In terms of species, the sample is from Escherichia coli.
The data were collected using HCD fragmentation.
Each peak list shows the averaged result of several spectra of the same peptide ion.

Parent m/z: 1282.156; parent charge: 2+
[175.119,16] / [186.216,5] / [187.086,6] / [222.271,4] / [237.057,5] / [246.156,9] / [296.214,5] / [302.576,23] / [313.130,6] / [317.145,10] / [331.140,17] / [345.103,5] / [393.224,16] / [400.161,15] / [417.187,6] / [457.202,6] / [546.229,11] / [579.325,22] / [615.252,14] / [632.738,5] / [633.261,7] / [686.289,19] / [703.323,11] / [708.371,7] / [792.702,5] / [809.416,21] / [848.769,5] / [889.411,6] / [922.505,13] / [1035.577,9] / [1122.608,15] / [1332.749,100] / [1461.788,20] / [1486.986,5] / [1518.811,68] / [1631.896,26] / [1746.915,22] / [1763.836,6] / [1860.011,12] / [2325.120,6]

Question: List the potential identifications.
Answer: {"WT[+43.0058]SQSALDLGEPLSLITESVFAR": 0.99}

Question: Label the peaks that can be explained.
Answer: y1 (175.119), y2 (246.156), b2-H2O (313.130), b2 (331.140), y3 (393.224), b3-H2O (400.161), b4 (546.229), y5 (579.325), b5-H2O (615.252), b5 (633.261), b6-H2O (686.289), y6 (708.371), y7 (809.416), y8 (922.505), y9 (1035.577), y10 (1122.608), y12 (1332.749), y13 (1461.788), y14 (1518.811), y15 (1631.896), y16 (1746.915), y17 (1860.011)

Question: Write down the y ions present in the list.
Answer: y1, y2, y3, y5, y6, y7, y8, y9, y10, y12, y13, y14, y15, y16 and y17.

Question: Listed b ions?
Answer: b2, b4 and b5.